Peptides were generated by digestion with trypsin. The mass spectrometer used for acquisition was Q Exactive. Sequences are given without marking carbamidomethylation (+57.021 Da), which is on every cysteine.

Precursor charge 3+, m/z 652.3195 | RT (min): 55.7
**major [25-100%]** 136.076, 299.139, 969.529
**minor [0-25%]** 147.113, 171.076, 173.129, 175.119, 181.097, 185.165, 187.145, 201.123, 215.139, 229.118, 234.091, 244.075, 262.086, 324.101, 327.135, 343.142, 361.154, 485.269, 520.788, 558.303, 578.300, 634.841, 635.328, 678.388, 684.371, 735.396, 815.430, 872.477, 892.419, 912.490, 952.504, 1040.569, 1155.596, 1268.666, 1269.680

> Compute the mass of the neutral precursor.
Neutral mass = 3 × (m/z − 1.00728) = 1953.937 Da.

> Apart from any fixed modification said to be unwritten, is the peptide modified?
No, none to report.

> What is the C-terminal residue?
Lysine, K.

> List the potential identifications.
YYCTVIDAPGHRDFIK
Confidence: 99%

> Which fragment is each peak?
147.113 [y(1)] | 678.388 [y(5)] | 872.477 [y(7)] | 969.529 [y(8)] | 485.269 [y(8)^2] | 1040.569 [y(9)] | 520.788 [y(9)^2] | 1155.596 [y(10)] | 578.300 [y(10)^2] | 1268.666 [y(11)] | 634.841 [y(11)^2] | 684.371 [y(12)^2] | 327.135 [b(2)] | 952.504 [y(8)-NH3] | 299.139 [a(2)] | 173.129 [int. TV-CO] | 201.123 [int. TV] | 229.118 [int. ID] | 234.091 [int. CT-CO] | 244.075 [int. CT-H2O] | 262.086 [int. CT] | 324.101 [int. YC] | 343.142 [int. CTV-H2O] | 361.154 [int. CTV] | 136.076 [imm Y] | 1269.680 [y(11)+i]

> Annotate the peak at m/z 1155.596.
The ion observed at m/z 1155.596 is y(10). It represents the last 10 residues (DAPGHRDFIK), charge 1+.

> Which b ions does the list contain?
b2.

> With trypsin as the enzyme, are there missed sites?
Count: 1. Location: after R12.

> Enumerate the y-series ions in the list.
y1, y5, y7, y8, y9, y10, y11 and y12.